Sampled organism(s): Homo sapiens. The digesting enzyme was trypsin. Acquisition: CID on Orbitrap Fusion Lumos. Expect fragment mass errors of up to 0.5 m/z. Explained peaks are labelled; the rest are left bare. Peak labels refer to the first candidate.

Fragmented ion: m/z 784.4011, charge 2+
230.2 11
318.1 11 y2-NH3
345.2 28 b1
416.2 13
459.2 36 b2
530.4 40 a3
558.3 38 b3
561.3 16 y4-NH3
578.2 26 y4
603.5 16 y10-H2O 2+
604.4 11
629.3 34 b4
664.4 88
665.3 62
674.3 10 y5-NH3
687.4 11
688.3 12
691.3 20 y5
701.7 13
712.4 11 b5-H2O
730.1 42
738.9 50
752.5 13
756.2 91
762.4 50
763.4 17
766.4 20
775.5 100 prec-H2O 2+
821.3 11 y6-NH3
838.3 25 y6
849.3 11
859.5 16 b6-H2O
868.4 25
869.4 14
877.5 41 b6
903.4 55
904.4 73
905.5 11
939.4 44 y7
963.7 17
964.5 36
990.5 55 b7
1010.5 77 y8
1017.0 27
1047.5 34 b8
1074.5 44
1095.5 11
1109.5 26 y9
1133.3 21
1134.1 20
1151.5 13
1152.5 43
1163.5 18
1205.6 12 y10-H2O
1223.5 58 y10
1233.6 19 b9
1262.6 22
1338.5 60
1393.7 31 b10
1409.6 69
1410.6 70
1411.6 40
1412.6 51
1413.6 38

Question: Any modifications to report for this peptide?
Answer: Modified: yes (a TMT 6/10/11-plex tag on the N-terminus and carbamidomethylation on C10).

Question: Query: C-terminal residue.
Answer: R, arginine.

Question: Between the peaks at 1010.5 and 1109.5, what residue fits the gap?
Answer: The spacing comes out at 99.0. That corresponds to valine (V), residue mass 99.1.

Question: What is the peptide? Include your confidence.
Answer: [TMT6plex]-DNVATFIGWC[Carbamidomethyl]R
Posterior probability: 99%

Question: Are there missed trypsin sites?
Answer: Missed cleavages: none.